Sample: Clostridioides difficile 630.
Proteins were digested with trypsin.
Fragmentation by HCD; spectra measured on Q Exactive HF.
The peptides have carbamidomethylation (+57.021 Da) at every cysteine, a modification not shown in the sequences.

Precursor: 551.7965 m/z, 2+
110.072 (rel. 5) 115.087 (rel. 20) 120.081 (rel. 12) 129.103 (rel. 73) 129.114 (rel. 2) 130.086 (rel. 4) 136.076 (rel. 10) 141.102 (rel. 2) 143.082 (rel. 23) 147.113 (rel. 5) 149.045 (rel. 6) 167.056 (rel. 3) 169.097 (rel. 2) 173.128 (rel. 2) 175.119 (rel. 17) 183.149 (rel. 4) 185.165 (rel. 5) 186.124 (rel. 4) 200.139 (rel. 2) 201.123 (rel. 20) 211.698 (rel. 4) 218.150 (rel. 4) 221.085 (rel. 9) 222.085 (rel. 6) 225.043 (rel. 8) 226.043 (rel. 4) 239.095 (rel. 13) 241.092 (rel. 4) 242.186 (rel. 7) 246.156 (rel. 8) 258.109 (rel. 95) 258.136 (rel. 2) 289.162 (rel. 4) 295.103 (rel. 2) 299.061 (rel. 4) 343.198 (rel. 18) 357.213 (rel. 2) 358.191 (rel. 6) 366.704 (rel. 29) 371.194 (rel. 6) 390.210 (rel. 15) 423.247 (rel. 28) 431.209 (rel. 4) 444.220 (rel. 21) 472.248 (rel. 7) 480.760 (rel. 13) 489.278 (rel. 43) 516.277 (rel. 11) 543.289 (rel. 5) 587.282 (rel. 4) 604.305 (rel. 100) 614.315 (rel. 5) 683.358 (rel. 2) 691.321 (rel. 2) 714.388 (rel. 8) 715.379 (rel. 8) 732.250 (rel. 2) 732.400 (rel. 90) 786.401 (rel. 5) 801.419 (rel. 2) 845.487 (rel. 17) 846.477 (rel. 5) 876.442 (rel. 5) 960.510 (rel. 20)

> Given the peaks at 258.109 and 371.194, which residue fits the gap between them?
Measured gap 113.085 versus residue mass 113.084: a match to leucine or isoleucine (L/I).

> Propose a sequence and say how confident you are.
1. AADIKDVTNR [0.99]

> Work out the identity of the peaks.
* 115.087 = a2
* 129.114 = imm. R
* 143.082 = b2
* 173.128 = internal-VT-CO
* 175.119 = y1
* 201.123 = internal-VT
* 242.186 = internal-IK
* 258.109 = b3
* 289.162 = y2
* 343.198 = a4
* 357.213 = internal-DIK
* 358.191 = y6-NH3++
* 366.704 = y6++
* 371.194 = b4
* 390.210 = y3
* 423.247 = y7++
* 472.248 = y4-NH3
* 480.760 = y8++
* 489.278 = y4
* 516.277 = y9++
* 543.289 = p-NH3++
* 587.282 = y5-NH3
* 604.305 = y5
* 614.315 = b6
* 714.388 = y6-H2O
* 715.379 = y6-NH3
* 732.400 = y6
* 845.487 = y7
* 960.510 = y8

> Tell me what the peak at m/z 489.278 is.
m/z 489.278 is labelled y4, which refers to the last 4 residues (VTNR), charge 1+.

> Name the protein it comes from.
Phosphoenolpyruvate-protein phosphotransferase (ptsI, Q183J1), residues 126 to 135.